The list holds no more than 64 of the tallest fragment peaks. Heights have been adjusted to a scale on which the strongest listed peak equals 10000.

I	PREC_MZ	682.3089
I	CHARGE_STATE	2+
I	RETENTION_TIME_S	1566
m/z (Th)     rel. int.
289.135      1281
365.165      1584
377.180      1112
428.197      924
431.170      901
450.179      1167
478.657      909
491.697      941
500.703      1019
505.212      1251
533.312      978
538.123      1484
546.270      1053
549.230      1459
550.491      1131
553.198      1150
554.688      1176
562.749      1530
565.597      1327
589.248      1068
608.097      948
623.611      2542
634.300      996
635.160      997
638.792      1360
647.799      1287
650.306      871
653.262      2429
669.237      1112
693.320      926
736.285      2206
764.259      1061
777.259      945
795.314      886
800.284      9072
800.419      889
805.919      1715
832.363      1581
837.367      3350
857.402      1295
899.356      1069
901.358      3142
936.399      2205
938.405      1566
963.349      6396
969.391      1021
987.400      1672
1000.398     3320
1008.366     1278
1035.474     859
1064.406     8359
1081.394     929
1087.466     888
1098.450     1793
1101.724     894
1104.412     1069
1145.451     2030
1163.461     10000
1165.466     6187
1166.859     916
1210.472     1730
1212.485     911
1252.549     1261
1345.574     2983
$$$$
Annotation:
y3 +DSR 377.180
y5 +M[Oxidation]E 653.262
y6 +M[Oxidation] 800.284
y7 +Y 963.349
y8 +T 1064.406
y9 +V 1163.461
y10²⁺ +I 638.792
b8 987.400
y7-CH4SO 899.356
y8-CH4SO 1000.398
y9-H2O 1145.451
b6-H2O 693.320
b8-H2O 969.391
Candidates, best first:
- SIVTYM[Oxidation]M[Oxidation]EDSR	strong
Calculated mass: 1362.5796 Da
Bonds covered: 7 of 10
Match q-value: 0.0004
Precursor neutral mass: 1362.603 Da

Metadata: Digestion of the proteins employed trypsin. MS used: timsTOF Pro.